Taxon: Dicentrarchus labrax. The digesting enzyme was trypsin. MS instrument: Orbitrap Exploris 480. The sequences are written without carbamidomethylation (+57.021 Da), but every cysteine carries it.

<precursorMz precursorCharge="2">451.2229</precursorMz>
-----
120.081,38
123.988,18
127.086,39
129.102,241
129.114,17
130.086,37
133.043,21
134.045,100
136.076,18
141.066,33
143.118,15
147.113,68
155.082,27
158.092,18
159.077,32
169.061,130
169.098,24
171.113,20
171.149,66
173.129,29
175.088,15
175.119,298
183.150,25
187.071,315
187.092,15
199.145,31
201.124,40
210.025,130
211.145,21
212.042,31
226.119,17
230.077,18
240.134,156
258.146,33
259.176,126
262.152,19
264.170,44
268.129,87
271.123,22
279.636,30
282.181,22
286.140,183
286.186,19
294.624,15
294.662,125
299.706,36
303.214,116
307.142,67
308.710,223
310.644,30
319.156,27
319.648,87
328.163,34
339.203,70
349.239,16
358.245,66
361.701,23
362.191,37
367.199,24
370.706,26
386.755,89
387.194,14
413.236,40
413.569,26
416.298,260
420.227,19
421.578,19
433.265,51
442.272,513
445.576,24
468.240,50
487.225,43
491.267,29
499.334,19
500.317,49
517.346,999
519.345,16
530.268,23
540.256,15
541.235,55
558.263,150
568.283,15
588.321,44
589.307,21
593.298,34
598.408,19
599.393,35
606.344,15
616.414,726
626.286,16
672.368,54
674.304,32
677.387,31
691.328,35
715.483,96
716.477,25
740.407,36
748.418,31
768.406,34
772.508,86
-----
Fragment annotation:
134.045  y1 +D
672.368  y6
230.077  b2 +DN
487.225  b4 +TR
558.263  b5 +A
279.636  b5++
328.163  b6++ +P
768.406  b7 +I
540.256  b5-H2O
541.235  b5-NH3
271.123  b5-NH3++
319.156  b6-H2O++
319.648  b6-NH3++
530.268  a5
740.407  a7
129.114  Imm-R
Interpretation: DNTRAPID
Confidence: 55%
Other possibilities: none close